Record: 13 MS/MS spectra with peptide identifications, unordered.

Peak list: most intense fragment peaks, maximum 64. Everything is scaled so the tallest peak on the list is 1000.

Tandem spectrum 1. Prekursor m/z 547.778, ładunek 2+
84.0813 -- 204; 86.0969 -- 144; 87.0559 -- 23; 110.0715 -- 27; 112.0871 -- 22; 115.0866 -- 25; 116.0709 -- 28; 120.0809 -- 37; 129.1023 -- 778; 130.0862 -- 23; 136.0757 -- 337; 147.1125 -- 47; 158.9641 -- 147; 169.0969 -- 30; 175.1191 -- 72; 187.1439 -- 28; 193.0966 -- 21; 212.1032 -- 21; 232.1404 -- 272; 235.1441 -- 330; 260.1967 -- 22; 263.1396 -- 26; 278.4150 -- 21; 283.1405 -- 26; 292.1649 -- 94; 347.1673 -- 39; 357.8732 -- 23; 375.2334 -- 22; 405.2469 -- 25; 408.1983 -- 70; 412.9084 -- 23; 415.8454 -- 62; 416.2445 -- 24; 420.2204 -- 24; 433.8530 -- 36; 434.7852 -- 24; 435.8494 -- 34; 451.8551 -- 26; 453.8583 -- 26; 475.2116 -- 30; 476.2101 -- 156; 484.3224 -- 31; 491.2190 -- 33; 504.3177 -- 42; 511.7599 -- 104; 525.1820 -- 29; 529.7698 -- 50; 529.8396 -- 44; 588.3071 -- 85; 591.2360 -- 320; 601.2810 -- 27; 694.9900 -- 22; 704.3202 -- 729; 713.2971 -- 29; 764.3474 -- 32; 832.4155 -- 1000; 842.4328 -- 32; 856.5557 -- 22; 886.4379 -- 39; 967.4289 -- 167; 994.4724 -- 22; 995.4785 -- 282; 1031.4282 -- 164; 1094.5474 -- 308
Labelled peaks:
- 84.0813: Imm-K-NH3
- 86.0969: Imm-L/I
- 112.0871: Imm-R-NH3
- 136.0757: Imm-Y
- 175.1191: y1
- 232.1404: y2
- 235.1441: a2
- 263.1396: b2
- 292.1649: int. YK
- 347.1673: y3
- 405.2469: int. YKL
- 408.1983: y7-NH3²⁺
- 476.2101: y4
- 504.3177: b4
- 591.2360: y5
- 704.3202: y6
- 832.4155: y7
- 995.4785: y8
- 1094.5474: p
Sequence: VYKLDEDGR, 99%
Bond coverage: 8 of 8
Protein: Uncharacterized protein (NCAV_0931, A0A2K5AR33)
Organism: Candidatus Nitrosocaldus

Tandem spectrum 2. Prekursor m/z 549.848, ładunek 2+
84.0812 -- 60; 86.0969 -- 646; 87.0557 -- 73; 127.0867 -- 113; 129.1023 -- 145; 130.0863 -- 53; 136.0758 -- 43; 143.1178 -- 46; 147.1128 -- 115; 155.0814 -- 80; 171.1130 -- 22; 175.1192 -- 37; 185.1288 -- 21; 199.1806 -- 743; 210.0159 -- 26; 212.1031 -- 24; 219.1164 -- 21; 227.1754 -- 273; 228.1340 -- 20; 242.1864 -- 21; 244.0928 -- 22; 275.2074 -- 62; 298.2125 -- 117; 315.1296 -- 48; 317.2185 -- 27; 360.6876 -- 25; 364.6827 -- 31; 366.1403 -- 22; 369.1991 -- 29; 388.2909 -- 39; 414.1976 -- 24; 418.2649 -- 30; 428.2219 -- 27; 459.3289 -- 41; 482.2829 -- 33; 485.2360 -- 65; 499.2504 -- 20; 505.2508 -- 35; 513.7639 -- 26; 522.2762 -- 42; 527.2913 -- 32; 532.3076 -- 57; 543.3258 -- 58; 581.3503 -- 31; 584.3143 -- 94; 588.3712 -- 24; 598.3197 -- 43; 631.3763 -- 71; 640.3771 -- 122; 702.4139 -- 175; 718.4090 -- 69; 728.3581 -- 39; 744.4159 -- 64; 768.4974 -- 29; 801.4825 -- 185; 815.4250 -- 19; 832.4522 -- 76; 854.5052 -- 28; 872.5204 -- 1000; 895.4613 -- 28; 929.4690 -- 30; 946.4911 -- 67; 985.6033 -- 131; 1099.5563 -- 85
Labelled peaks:
- 84.0812: Imm-K-NH3
- 86.0969: Imm-L/I
- 87.0557: Imm-N
- 129.1023: y1-H2O
- 130.0863: y1-NH3
- 143.1178: int. AV-CO
- 147.1128: y1
- 171.1130: int. AV
- 185.1288: int. IA
- 199.1806: a2
- 227.1754: b2
- 242.1864: int. LK
- 244.0928: int. NE
- 275.2074: y2
- 298.2125: b3
- 315.1296: int. NEA
- 388.2909: y3
- 414.1976: int. AVNE
- 459.3289: y4
- 588.3712: y5
- 702.4139: y6
- 801.4825: y7
- 854.5052: y8-H2O
- 872.5204: y8
- 985.6033: y9
Sequence: LIAVNEALKK, 99%
Bond coverage: 9 of 9
Protein: Nitrogen regulatory protein P-II (glnB, A0A2K5ATC3)
Organism: Candidatus Nitrosocaldus

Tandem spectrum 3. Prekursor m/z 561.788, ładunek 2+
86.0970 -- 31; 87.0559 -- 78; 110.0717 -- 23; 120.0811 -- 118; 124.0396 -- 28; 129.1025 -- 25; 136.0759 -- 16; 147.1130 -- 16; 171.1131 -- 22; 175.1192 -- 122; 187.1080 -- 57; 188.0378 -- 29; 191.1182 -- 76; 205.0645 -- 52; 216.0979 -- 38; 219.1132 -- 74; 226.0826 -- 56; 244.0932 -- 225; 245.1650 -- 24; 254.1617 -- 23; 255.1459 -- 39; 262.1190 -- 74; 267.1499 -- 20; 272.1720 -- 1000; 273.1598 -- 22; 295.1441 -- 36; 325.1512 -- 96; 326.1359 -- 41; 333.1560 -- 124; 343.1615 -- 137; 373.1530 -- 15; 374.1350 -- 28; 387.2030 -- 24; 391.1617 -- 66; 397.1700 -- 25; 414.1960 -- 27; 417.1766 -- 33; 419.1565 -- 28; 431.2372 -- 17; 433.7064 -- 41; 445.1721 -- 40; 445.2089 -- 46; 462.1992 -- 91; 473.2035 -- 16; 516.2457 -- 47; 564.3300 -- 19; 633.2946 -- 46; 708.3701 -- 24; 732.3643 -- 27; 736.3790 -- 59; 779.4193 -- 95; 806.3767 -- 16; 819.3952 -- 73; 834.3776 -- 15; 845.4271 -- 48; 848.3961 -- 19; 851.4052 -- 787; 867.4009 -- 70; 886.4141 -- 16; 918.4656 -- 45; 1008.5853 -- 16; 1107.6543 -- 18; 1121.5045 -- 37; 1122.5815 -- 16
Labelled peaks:
- 86.0970: Imm-L/I
- 120.0811: Imm-F
- 175.1192: y1
- 254.1617: y2-H2O
- 255.1459: y2-NH3
- 267.1499: a2
- 272.1720: y2
- 295.1441: b2
- 387.2030: y3
- 564.3300: b4
- 736.3790: b6
- 834.3776: b7-NH3
- 851.4052: b7
Sequence: FFIRGDDPR, 99%
Bond coverage: 5 of 8
Protein: Peptide/opine/nickel ABC uptake transporter, substrate-binding protein (NCAV_0776, A0A2K5AQR5)
Organism: Candidatus Nitrosocaldus

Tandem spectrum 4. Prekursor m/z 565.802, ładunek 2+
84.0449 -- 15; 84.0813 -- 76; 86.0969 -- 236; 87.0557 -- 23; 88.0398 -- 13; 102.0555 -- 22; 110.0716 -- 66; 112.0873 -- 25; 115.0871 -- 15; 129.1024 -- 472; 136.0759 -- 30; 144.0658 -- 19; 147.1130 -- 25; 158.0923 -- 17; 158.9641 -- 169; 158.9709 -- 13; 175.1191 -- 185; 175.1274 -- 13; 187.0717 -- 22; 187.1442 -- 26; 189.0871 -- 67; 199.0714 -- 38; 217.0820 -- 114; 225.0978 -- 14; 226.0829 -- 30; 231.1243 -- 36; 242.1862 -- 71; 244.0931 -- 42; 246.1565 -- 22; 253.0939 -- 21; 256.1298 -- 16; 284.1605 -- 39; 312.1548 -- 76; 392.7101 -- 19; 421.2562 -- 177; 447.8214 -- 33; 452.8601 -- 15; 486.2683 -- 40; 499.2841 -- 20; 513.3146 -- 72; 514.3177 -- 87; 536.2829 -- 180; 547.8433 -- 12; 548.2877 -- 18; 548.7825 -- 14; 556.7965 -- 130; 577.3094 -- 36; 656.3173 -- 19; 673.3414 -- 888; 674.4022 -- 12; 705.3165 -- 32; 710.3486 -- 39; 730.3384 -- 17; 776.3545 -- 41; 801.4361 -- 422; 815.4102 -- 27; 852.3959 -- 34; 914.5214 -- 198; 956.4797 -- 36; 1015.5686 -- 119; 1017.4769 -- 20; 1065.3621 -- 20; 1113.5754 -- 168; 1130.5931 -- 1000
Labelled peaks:
- 84.0813: Imm-K-NH3
- 86.0969: Imm-L/I
- 88.0398: a1
- 110.0716: Imm-H
- 112.0873: Imm-R-NH3
- 158.0923: y1-NH3
- 175.1191: y1
- 189.0871: a2
- 199.0714: b2-H2O
- 217.0820: b2
- 225.0978: int. HD-CO
- 242.1862: int. LK
- 253.0939: int. HD
- 312.1548: b3-H2O
- 392.7101: y6-NH3²⁺
- 421.2562: y3
- 499.2841: y8-H2O²⁺
- 536.2829: y4
- 556.7965: p-H2O²⁺
- 577.3094: b5-H2O
- 656.3173: y5-NH3
- 673.3414: y5
- 710.3486: b6
- 801.4361: y6
- 914.5214: y7
- 956.4797: b8
- 1015.5686: y8
- 1130.5931: p
Sequence: DTLKHDFVR, 99%
Bond coverage: 7 of 8
Protein: Site-2 protease family protein (NCAV_0296, A0A2K5APD4)
Organism: Candidatus Nitrosocaldus

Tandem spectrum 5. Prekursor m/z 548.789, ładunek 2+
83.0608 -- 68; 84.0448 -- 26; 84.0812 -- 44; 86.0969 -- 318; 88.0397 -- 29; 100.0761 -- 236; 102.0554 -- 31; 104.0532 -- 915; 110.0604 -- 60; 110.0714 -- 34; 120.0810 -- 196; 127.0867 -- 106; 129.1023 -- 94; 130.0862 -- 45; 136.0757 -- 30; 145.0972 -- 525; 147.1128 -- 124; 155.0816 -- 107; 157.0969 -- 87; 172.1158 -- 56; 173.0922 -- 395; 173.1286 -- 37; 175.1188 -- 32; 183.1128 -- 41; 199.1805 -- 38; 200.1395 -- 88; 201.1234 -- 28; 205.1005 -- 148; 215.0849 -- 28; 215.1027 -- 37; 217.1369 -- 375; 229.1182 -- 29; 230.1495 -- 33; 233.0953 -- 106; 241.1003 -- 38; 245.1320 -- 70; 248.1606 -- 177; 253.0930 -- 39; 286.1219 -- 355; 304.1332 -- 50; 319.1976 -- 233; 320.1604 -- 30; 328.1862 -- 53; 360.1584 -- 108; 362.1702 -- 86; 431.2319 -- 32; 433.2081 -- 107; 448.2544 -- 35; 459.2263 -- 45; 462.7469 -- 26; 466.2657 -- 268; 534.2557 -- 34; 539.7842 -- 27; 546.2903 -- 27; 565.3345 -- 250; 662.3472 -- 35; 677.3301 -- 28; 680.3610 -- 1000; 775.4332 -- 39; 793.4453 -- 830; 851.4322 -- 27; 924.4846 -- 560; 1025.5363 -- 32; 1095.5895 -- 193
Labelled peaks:
- 84.0812: Imm-K-NH3
- 86.0969: Imm-L/I
- 88.0397: Imm-D
- 104.0532: Imm-M
- 120.0810: Imm-F
- 129.1023: y1-H2O
- 130.0862: y1-NH3
- 145.0972: a2
- 147.1128: y1
- 155.0816: b2-H2O
- 173.0922: b2
- 201.1234: int. ID-CO
- 205.1005: int. TM-CO
- 215.0849: int. TM-H2O
- 215.1027: int. DV
- 217.1369: int. MI-CO
- 229.1182: int. ID
- 230.1495: y2-H2O
- 233.0953: int. TM
- 245.1320: int. MI
- 248.1606: y2
- 286.1219: b3-H2O
- 304.1332: b3
- 319.1976: y3
- 320.1604: int. FAT
- 328.1862: int. IDV
- 360.1584: int. MID
- 362.1702: int. DVF
- 433.2081: int. DVFA
- 448.2544: y4-H2O
- 459.2263: int. MIDV
- 462.7469: y8²⁺
- 466.2657: y4
- 539.7842: p-H2O²⁺
- 565.3345: y5
- 662.3472: y6-H2O
- 680.3610: y6
- 775.4332: y7-H2O
- 793.4453: y7
- 924.4846: y8
- 1025.5363: y9
Sequence: ATMIDVFATK, 99%
Bond coverage: 9 of 9
Protein: DUF432 domain-containing protein (NCAV_1319, A0A2K5AS74)
Organism: Candidatus Nitrosocaldus

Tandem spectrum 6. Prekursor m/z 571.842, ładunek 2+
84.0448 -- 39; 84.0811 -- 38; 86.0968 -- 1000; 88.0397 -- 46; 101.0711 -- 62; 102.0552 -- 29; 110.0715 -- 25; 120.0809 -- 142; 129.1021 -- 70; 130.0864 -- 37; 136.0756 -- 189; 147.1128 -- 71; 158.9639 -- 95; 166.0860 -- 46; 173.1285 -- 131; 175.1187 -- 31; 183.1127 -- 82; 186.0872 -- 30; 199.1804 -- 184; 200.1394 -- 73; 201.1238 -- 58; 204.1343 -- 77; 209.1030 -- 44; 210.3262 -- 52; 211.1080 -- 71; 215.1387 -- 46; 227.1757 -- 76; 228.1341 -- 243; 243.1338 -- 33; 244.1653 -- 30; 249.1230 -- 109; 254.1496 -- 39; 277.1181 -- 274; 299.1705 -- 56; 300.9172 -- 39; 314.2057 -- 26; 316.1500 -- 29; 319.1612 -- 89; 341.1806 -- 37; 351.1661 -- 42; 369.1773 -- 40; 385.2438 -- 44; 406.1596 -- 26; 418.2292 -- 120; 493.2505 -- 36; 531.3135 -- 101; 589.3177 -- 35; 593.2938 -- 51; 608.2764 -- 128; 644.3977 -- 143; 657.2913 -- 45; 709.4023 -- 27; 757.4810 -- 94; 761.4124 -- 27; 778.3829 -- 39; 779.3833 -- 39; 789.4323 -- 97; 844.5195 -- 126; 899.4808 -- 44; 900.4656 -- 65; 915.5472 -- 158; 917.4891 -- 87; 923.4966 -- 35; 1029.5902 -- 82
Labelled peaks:
- 84.0811: Imm-K-NH3
- 86.0968: Imm-L/I
- 88.0397: Imm-D
- 129.1021: y1-H2O
- 130.0864: y1-NH3
- 147.1128: y1
- 173.1285: int. SL-CO
- 183.1127: int. SL-H2O
- 186.0872: int. NA
- 199.1804: int. LL-CO
- 200.1394: a2
- 201.1238: int. SL
- 204.1343: y2
- 211.1080: b2-NH3
- 227.1757: int. LL
- 228.1341: b2
- 299.1705: b3
- 314.2057: int. SLL
- 319.1612: y3
- 369.1773: b4-NH3
- 385.2438: int. ASLL
- 418.2292: y4
- 531.3135: y5
- 644.3977: y6
- 757.4810: y7
- 844.5195: y8
- 915.5472: y9
- 1029.5902: y10
Sequence: LNASLLIVDGK, 99%
Bond coverage: 10 of 10
Protein: Polymerase nucleotidyl transferase domain-containing protein (NCAV_1218, A0A2K5ARX8)
Organism: Candidatus Nitrosocaldus

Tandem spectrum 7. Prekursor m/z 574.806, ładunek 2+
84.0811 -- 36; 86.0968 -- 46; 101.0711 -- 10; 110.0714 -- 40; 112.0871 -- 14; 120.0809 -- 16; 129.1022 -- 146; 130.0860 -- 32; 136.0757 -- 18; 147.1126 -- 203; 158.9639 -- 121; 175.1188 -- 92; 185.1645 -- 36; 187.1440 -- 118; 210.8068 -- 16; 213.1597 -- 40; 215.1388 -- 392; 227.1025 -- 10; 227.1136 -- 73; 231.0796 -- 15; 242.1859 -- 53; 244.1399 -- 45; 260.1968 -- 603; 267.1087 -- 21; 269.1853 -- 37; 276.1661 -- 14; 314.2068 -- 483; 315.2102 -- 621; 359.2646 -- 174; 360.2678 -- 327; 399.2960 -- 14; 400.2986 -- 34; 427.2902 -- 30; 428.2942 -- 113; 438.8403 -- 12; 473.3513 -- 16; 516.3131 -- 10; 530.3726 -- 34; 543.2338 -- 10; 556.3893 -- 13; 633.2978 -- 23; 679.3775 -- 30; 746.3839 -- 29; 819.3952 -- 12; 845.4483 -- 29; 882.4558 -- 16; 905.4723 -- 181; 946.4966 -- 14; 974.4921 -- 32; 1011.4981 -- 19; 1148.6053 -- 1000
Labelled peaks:
- 86.0968: Imm-L/I
- 112.0871: Imm-R-NH3
- 136.0757: Imm-Y
- 175.1188: y1
- 227.1136: b2-NH3
- 244.1399: b2
- 516.3131: y4
- 633.2978: b5
- 679.3775: y5
- 746.3839: b6
- 845.4483: b7
- 905.4723: y7
- 946.4966: a8
- 974.4921: b8
- 1148.6053: p
Sequence: SRPEYIVER, 90%
Bond coverage: 6 of 8
Protein: phenylalanine--tRNA ligase (pheS, A0A2K5ASP1)
Organism: Candidatus Nitrosocaldus

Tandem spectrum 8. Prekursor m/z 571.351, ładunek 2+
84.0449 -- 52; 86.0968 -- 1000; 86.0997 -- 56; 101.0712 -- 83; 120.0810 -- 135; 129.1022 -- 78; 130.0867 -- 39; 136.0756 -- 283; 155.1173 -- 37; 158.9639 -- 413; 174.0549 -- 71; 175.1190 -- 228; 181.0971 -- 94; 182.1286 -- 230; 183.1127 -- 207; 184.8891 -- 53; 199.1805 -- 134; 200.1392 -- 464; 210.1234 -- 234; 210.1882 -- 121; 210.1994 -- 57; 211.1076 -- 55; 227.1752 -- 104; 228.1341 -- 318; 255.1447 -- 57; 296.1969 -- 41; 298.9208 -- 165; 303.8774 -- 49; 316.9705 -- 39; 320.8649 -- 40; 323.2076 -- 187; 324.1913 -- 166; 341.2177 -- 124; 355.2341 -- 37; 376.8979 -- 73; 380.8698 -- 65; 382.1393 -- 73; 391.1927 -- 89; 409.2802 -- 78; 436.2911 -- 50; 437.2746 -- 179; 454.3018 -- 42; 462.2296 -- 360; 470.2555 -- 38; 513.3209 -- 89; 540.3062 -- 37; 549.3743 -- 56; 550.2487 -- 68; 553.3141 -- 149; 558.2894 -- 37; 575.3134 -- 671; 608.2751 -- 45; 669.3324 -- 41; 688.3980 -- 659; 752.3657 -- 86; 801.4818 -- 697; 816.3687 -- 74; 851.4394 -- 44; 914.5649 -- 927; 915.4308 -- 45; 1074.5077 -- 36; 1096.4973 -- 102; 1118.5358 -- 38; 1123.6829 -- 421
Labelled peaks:
- 84.0449: Imm-E-H2O
- 86.0968: Imm-L/I
- 101.0712: a1
- 175.1190: y1
- 199.1805: int. IL-CO
- 200.1392: a2
- 210.1234: b2-H2O
- 211.1076: b2-NH3
- 227.1752: int. IL
- 228.1341: b2
- 323.2076: b3-H2O
- 324.1913: b3-NH3
- 341.2177: b3
- 391.1927: y3
- 436.2911: b4-H2O
- 437.2746: b4-NH3
- 454.3018: b4
- 462.2296: y4
- 549.3743: b5-H2O
- 558.2894: y5-NH3
- 575.3134: y5
- 688.3980: y6
- 801.4818: y7
- 914.5649: y8
Sequence: QVILLLASER, 99%
Bond coverage: 7 of 9
Protein: Transcriptional regulator (NCAV_1735, A0A2K5ATC0)
Organism: Candidatus Nitrosocaldus

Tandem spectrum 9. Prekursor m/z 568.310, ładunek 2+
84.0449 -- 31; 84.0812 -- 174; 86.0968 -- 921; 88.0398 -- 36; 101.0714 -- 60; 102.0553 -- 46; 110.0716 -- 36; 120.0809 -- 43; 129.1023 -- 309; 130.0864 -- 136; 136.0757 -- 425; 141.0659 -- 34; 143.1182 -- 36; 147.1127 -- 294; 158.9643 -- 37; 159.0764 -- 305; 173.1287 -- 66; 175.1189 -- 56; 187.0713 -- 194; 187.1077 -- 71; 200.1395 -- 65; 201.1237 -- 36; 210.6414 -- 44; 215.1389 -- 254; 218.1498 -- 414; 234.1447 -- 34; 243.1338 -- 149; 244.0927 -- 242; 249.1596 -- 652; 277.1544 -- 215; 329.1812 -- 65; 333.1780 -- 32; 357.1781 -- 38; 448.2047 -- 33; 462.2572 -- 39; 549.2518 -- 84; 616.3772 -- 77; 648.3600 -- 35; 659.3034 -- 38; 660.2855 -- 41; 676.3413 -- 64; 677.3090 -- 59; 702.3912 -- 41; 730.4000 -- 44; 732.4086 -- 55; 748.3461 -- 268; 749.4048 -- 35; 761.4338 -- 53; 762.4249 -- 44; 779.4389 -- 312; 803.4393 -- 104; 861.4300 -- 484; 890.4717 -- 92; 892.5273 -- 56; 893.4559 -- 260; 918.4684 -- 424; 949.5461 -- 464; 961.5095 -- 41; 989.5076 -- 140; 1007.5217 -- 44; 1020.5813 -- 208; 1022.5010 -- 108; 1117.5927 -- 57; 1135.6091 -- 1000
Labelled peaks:
- 84.0449: Imm-E-H2O
- 84.0812: Imm-K-NH3
- 86.0968: Imm-L/I
- 88.0398: a1
- 102.0553: Imm-E
- 129.1023: y1-H2O
- 130.0864: y1-NH3
- 136.0757: Imm-Y
- 147.1127: y1
- 159.0764: a2
- 187.0713: b2
- 200.1395: y2-H2O
- 201.1237: y2-NH3
- 215.1389: int. IE-CO
- 218.1498: y2
- 243.1338: int. IE
- 244.0927: b3
- 249.1596: int. LY-CO
- 277.1544: int. LY
- 329.1812: y3-H2O
- 357.1781: b4
- 616.3772: y5
- 676.3413: b6
- 761.4338: y6-H2O
- 779.4389: y6
- 890.4717: a8
- 892.5273: y7
- 918.4684: b8
- 949.5461: y8
- 961.5095: a9
- 989.5076: b9
- 1020.5813: y9
- 1135.6091: p
Sequence: DAGLYRIEAK, 99%
Bond coverage: 8 of 9
Protein: Putative S-layer domain protein (NCAV_1577, A0A2K5ASX3)
Organism: Candidatus Nitrosocaldus

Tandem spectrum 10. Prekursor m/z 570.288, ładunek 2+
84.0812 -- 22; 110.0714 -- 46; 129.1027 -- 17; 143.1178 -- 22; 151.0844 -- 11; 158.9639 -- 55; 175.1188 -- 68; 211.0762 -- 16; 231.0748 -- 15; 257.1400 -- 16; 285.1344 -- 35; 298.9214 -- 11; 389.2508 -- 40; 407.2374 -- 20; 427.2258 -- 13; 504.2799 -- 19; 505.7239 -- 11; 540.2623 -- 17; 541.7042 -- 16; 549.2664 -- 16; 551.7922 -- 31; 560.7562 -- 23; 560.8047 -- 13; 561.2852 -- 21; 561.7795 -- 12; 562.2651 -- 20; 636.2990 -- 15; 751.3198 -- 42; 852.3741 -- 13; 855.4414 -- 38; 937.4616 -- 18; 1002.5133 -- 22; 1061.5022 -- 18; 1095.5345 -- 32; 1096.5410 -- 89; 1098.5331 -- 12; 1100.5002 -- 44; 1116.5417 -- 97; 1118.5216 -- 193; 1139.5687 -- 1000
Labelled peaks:
- 110.0714: Imm-H
- 175.1188: y1
- 257.1400: a2
- 285.1344: b2
- 561.2852: p-H2O²⁺
- 561.7795: p-NH3²⁺
- 855.4414: y9
- 1002.5133: y10
- 1139.5687: p
Sequence: HFTSVGAHAGR, 90%
Bond coverage: 3 of 10
Protein: DUF4145 domain-containing protein (NCAV_1021, A0A2K5ARB9)
Organism: Candidatus Nitrosocaldus

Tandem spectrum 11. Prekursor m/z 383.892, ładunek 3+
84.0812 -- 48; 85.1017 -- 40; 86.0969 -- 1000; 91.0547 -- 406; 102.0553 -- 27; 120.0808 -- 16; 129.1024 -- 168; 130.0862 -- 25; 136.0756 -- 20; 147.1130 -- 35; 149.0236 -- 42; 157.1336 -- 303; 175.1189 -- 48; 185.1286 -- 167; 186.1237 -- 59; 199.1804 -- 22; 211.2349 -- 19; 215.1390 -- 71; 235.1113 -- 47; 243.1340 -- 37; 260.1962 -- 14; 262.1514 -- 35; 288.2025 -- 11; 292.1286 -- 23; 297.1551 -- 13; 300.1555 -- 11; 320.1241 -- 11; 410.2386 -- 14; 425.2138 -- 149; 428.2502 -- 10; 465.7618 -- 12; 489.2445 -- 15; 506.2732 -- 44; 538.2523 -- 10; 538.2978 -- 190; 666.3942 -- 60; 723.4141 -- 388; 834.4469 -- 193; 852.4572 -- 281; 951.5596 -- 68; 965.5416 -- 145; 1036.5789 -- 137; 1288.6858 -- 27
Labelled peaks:
- 84.0812: Imm-K-NH3
- 86.0969: Imm-L/I
- 102.0553: Imm-E
- 136.0756: Imm-Y
- 157.1336: a2
- 175.1189: y1
- 185.1286: b2
- 186.1237: int. GK
- 215.1390: int. LE-CO
- 243.1340: int. LE
- 262.1514: y2
- 300.1555: int. LEG
- 425.2138: y3
- 428.2502: int. LEGK
- 538.2978: y4
- 666.3942: y5
- 723.4141: y6
- 834.4469: y7-H2O
- 852.4572: y7
- 965.5416: y8
- 1036.5789: y9
Sequence: LALEGKLYSR, 99%
Bond coverage: 9 of 9
Protein: Ammonia monooxygenase/methane monooxygenase, subunit C (amoC, A0A2K5APV8)
Organism: Candidatus Nitrosocaldus

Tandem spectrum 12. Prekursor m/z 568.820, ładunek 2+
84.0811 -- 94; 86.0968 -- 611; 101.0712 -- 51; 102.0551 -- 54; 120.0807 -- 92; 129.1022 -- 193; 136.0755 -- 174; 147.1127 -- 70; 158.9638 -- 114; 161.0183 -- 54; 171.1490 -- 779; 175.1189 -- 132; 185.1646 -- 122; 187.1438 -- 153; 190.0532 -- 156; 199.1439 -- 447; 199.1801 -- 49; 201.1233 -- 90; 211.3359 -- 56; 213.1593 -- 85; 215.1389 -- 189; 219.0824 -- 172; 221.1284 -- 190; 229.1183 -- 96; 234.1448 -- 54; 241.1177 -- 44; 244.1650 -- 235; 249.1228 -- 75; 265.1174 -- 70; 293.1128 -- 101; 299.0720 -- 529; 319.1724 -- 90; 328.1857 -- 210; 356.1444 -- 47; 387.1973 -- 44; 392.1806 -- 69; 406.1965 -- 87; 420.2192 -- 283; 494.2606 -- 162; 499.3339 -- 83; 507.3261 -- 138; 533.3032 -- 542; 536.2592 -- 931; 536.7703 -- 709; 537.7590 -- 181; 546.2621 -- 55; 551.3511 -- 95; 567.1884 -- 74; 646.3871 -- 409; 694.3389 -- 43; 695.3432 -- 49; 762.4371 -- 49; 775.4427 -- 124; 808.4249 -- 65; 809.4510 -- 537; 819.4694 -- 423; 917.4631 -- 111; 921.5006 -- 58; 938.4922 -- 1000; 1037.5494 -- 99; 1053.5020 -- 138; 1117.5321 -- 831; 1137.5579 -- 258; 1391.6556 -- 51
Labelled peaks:
- 86.0968: Imm-L/I
- 102.0551: Imm-E
- 136.0755: Imm-Y
- 171.1490: a2
- 175.1189: y1
- 199.1439: b2
- 319.1724: y3
- 328.1857: b3
- 392.1806: int. VEY
- 406.1965: int. EYI
- 420.2192: y4
- 533.3032: y5
- 646.3871: y6
- 809.4510: y7
- 938.4922: y8
Sequence: VVEYILTSGR, 99%
Bond coverage: 7 of 9
Protein: Uncharacterized protein (NCAV_0976, A0A2K5AR74)
Organism: Candidatus Nitrosocaldus

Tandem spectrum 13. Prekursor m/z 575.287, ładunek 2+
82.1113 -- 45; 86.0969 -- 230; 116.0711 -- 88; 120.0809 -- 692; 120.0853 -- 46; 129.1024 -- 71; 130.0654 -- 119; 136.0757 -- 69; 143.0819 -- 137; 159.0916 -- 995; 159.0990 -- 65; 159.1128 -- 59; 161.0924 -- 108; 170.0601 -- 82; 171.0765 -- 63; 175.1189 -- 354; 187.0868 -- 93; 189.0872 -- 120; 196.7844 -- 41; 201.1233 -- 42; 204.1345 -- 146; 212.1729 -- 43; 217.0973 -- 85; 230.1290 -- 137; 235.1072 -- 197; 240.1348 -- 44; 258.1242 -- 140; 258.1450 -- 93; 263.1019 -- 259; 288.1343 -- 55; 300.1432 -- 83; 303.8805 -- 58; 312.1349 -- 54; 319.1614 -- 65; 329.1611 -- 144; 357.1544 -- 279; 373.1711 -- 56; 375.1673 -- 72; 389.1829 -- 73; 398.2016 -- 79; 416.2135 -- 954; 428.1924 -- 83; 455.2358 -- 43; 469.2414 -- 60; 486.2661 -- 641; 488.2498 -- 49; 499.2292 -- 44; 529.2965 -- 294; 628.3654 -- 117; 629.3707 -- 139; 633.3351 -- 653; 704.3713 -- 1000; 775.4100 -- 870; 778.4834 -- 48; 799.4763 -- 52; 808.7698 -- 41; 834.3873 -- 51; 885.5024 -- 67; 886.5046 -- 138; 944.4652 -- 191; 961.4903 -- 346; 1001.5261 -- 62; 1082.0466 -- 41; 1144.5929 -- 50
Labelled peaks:
- 120.0809: Imm-F
- 143.0819: int. AA
- 159.0916: Imm-W
- 161.0924: a2
- 171.0765: b2-H2O
- 175.1189: y1
- 189.0872: b2
- 230.1290: int. WA-CO
- 258.1242: int. WA
- 288.1343: int. TW
- 329.1611: int. WAA
- 357.1544: b3-H2O
- 375.1673: b3
- 428.1924: b4-H2O
- 469.2414: y4-NH3
- 486.2661: y4
- 499.2292: b5-H2O
- 633.3351: y5
- 704.3713: y6
- 775.4100: y7
- 944.4652: y8-NH3
- 961.4903: y8
Sequence: STWAAFPVDR, 99%
Bond coverage: 6 of 9
Protein: Uncharacterized protein (NCAV_0122, A0A2K5ANV6)
Organism: Candidatus Nitrosocaldus

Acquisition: Taxon: Candidatus Nitrosocaldus cavascurensis. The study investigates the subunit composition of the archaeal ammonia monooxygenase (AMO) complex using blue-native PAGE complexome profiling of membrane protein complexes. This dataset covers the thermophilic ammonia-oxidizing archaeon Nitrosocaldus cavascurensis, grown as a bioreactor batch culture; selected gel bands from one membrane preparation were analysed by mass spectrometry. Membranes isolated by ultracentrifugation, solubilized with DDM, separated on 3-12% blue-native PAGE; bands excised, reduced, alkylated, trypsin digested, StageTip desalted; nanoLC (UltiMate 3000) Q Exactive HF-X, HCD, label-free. The protein sample was treated with trypsin for digestion. Fragment m/z values are singly charged equivalents where a charge could be assigned, and as recorded otherwise.